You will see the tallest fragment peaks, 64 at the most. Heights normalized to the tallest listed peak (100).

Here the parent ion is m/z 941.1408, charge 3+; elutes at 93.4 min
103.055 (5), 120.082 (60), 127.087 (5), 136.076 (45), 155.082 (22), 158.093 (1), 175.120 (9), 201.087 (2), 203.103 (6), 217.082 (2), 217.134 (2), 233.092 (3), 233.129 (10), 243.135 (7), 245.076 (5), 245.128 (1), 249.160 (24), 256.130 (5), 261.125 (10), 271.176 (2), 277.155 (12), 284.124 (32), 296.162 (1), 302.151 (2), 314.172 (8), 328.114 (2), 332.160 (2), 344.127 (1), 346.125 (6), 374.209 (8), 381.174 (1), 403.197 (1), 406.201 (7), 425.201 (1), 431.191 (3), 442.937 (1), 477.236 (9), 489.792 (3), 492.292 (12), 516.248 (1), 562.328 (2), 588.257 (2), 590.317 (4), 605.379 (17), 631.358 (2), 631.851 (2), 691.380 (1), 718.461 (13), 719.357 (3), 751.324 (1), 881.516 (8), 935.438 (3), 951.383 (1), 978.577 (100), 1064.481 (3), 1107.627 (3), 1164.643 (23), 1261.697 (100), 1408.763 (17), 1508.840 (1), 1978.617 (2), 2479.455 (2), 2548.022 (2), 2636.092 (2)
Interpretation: YLEALETDEYSVFPGEPYILGFLR (prob. 99%)
Mods: none; Chemical formula: C134H193N27O40; Calculated monoisotopic mass: 2820.3898 Da; Bond coverage: 17 of 23; Neutral mass: 2820.401 Da
Peak identities: {"y_11": 1261.697, "y_8": 978.577, "immonium F": 120.082, "immonium Y": 136.076, "int. PGE": 284.124, "a_2": 249.160, "y_10": 1164.643, "int. PG": 155.082, "y_5": 605.379, "y_12": 1408.763, "y_6": 718.461, "y_4": 492.292, "b_2": 277.155, "int. PY": 261.125, "int. PY-CO": 233.129, "b_4": 477.236, "y_1": 175.120, "int. PYI": 374.209, "y_7": 881.516, "int. LEA": 314.172, "b_3": 406.201, "int. LE": 243.135, "int. ETD": 346.125, "int. DE": 245.076, "int. PG-CO": 127.087, "b_5": 590.317, "y_9": 1107.627, "int. FPGE": 431.191, "b_8": 935.438, "b_6": 719.357, "y_8++": 489.792, "b_9": 1064.481, "y_2-NH3": 271.176, "y_11++": 631.358, "int. FP-CO": 217.134, "a_5": 562.328, "int. TD": 217.082, "int. EA": 201.087, "int. ETD-H2O": 328.114, "int. FPG": 302.151, "y_1-NH3": 158.093, "int. FP": 245.128, "int. PYILGF": 691.380, "int. LEA-H2O": 296.162}

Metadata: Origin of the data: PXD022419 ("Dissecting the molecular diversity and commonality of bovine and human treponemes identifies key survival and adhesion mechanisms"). Experimental condition: material: cell pellet. Enzyme: trypsin. Instrument: Q Exactive.